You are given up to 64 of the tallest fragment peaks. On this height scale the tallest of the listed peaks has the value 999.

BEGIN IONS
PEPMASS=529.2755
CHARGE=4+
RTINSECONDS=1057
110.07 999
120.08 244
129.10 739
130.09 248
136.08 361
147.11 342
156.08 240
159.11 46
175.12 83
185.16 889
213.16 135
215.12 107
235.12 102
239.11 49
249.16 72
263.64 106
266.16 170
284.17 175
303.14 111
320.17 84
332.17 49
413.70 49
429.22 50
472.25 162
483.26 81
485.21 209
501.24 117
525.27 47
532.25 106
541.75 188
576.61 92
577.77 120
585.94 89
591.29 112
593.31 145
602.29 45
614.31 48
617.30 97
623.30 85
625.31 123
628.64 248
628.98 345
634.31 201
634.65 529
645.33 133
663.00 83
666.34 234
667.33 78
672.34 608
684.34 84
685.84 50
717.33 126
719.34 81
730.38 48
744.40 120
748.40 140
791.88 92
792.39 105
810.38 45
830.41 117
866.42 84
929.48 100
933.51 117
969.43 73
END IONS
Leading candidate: VLYRPDGQHDGKLYSTHK, 99%
PTMs: none; Elemental formula: C94H144N28O28; Error: +1.1 ppm; Protein match: Contactin-1 (CNTN1, Q12860); Residues: 942-959; Protein's organism: Homo sapiens; Observed mass: 2113.073 Da
Marked peaks: 110.07 -> immonium H, 129.10 -> y1-H2O, 130.09 -> y1-NH3, 136.08 -> immonium Y, 147.11 -> y1, 185.16 -> a2, 213.16 -> b2, 239.11 -> internal TH, 266.16 -> y2-H2O, 284.17 -> y2, 320.17 -> internal YR, 472.25 -> y4, 532.25 -> internal YRPD, 591.29 -> b10^2, 593.31 -> y10^2, 617.30 -> y5-H2O, 634.65 -> y16^3, 672.34 -> y17^3, 685.84 -> y12^2, 730.38 -> y6-H2O, 744.40 -> b6, 748.40 -> y6, 791.88 -> y14^2, 792.39 -> y14^2+i, 929.48 -> b8, 933.51 -> y8

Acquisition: The sample under study is from Homo sapiens. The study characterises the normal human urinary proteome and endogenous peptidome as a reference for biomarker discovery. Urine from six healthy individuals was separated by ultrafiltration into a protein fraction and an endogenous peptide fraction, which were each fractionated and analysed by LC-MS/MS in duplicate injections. Experimental condition: material: urine; clinical group: healthy; extract: protein fraction (ultrafiltration retentate, digested); fraction: fraction 7-9; method: LC-MS/MS, Q Exactive. For these spectra the fragmentation method was HCD.